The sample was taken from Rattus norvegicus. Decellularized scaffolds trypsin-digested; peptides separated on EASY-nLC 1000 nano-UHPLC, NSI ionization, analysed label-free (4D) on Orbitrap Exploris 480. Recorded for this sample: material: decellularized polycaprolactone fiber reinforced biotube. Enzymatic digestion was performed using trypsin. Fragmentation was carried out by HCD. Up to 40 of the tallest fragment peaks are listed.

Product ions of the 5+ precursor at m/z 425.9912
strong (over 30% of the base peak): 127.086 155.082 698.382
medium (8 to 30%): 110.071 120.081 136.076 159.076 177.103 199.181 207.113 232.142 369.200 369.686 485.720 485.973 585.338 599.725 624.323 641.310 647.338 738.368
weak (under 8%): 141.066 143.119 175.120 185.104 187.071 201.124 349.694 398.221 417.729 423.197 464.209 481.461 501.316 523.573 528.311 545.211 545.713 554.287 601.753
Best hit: DASFHC(+57.02)AAHYDLPSGQHGR (prob. 90%)
Modifications: carbamidomethylation on C6 | Theoretical neutral mass: 2124.9184 Da | Intensity explained: 33% | Bonds covered: 8 of 18 | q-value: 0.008 | Organism: Rattus norvegicus
Peak labels: imm H = 110.07; imm F = 120.08; imm Y = 136.08; a2 = 159.08; y1 = 175.12; y3 2+ = 185.10; b2 = 187.07; y2 = 232.14; y3 = 369.20; y7 2+ = 369.69; y14 3+ = 523.57; y5 = 554.29; y6 = 641.31; y7 = 738.37